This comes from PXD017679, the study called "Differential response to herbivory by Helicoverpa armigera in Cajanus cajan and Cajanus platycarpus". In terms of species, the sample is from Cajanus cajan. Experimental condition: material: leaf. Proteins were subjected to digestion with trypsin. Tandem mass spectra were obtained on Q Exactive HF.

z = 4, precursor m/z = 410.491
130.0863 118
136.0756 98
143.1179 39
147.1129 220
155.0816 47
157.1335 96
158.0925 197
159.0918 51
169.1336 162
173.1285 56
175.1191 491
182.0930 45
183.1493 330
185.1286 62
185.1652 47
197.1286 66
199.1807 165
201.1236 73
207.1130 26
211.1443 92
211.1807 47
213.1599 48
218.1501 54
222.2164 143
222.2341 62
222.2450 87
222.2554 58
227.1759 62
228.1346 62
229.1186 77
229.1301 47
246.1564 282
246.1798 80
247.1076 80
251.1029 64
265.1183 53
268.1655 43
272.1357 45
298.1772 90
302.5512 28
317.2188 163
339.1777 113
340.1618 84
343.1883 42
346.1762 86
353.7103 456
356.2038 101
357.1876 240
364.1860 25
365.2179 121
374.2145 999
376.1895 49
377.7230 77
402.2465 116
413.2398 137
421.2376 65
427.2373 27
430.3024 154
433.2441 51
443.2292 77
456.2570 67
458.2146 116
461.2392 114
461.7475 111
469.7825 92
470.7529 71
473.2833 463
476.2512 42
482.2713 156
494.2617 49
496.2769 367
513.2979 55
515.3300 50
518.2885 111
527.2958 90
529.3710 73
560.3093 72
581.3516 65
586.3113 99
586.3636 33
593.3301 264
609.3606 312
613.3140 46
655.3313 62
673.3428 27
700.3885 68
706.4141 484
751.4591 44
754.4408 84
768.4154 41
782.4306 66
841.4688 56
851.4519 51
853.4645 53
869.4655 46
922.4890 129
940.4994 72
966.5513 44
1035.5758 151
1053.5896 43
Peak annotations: 175.1191 y1; 246.1564 y2; 374.2145 y3; 473.2833 y4; 586.3636 y5; 343.1883 b2; 458.2146 b3; 586.3113 b4; 782.4306 b6; 853.4645 b7; 427.2373 b7++; 966.5513 b8; 1053.5896 b9; 527.2958 b9++; 158.0925 y1-NH3; 229.1301 y2-NH3; 356.2038 y3-H2O; 357.1876 y3-NH3; 456.2570 y4-NH3; 1035.5758 b9-H2O; 518.2885 b9-H2O++; 754.4408 a6; 268.1655 int(PVA); 159.0918 imm. W
Likeliest peptide: WRDKPVALSIVQAR, 99%
Molecular formula: C74H123N23O19 | Calculated mass: 1637.9366 Da | Bonds covered: 11 of 13 | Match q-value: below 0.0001 | Measured neutral mass: 1637.935 Da | Order not shown by the fragments: W1-R2, P5-V6